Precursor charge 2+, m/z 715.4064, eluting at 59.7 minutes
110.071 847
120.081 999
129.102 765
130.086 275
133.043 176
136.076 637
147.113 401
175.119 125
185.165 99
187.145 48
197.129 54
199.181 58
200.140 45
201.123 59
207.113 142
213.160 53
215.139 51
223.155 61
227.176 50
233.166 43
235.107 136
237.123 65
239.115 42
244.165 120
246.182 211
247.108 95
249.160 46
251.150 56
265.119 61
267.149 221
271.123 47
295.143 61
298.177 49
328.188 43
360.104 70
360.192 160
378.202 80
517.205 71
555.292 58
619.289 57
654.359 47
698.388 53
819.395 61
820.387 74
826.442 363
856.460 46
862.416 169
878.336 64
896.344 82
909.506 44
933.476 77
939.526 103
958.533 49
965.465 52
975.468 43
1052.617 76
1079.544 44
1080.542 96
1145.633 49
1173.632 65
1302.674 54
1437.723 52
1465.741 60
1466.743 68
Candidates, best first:
1) YTIIIPENLTPR, 0.90
PTMs: none
Monoisotopic mass: 1428.7977 Da
Error: +0.4 ppm
Intensity explained: 20%
Precursor neutral mass: 1428.798 Da
Peak annotations:
ion	m/z
y1	175.119
y7	826.442
y8	939.526
y9	1052.617
b2	265.119
b3	378.202
b2-H2O	247.108
b3-H2O	360.192
a2	237.123
imm(Y)	136.076

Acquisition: Species sampled: Oryctolagus cuniculus. Proteins were proteolysed with trypsin. Acquired on Orbitrap Exploris 240.